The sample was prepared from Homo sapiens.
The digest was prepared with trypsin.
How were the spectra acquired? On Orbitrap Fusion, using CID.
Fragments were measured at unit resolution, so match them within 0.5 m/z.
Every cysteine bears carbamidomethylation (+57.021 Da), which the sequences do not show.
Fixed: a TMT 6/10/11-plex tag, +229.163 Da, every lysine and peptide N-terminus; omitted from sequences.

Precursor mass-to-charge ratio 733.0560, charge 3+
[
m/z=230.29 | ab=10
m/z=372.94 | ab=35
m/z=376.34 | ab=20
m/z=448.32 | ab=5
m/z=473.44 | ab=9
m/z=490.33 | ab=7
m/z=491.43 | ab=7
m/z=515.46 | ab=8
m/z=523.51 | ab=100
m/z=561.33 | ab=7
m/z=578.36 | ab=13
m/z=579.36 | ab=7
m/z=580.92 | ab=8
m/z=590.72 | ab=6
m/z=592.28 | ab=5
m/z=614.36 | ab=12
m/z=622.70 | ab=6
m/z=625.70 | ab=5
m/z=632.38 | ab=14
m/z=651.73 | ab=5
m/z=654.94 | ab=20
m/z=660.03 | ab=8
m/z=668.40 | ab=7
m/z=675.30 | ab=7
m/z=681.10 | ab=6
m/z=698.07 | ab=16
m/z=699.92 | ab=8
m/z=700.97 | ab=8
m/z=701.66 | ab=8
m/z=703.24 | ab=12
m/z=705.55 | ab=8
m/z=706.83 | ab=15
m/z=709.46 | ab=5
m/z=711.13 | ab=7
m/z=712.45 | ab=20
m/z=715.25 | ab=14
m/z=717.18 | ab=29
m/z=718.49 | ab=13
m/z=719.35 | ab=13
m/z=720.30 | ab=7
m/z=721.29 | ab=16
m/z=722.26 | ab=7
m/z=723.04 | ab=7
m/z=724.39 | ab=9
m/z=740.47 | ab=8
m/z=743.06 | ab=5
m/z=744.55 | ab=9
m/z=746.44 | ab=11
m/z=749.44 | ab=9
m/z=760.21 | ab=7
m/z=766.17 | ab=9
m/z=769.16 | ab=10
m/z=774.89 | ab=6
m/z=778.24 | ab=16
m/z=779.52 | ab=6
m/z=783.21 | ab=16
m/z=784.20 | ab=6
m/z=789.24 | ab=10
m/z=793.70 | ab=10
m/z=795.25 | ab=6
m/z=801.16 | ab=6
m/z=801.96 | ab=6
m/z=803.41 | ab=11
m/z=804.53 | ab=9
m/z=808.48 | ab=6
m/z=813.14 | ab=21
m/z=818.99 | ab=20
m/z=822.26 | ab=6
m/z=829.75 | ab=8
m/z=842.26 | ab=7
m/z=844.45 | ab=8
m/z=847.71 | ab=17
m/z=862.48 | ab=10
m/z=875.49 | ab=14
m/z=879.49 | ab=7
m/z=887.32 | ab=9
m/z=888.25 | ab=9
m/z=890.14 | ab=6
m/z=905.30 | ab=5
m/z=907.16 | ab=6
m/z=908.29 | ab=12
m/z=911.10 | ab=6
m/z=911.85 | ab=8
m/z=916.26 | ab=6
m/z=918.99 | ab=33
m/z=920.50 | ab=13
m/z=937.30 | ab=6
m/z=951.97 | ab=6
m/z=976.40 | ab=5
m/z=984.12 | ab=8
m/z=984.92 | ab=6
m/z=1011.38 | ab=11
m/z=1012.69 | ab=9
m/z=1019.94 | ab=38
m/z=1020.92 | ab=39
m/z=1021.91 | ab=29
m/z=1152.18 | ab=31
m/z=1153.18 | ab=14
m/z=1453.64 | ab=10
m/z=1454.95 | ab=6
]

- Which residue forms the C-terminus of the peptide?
  Lysine, K.

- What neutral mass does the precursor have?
  Result 2196.146 Da; calc: (m/z − 1.00728) × 3.

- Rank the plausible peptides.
  MSLASCGTDWDIVRK
Confidence in the match: 99%
Alternatives: none

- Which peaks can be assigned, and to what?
  372.94 [y4++], 376.34 [y1], 448.32 [b2], 515.46 [y2-NH3], 523.51 [y6++], 561.33 [b3], 580.92 [y7++], 614.36 [b4-H2O or y3-NH3], 632.38 [b4], 660.03 [y9++], 718.49 [b11-H2O++], 719.35 [b5], 720.30 [b5 isotope], 744.55 [y4], 818.99 [y12++], 875.49 [y13++], 879.49 [b6], 918.99 [y14++], 1453.64 [b11]

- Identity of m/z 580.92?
  The signal at m/z 580.92 corresponds to y7++, namely the last 7 residues (DWDIVRK), charge 2+.

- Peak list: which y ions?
  y1, y4, y6, y7, y9, y12, y13 and y14.

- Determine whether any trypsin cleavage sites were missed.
  The sequence shows 1: after R14.

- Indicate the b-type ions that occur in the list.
  b2, b3, b4, b5, b6 and b11.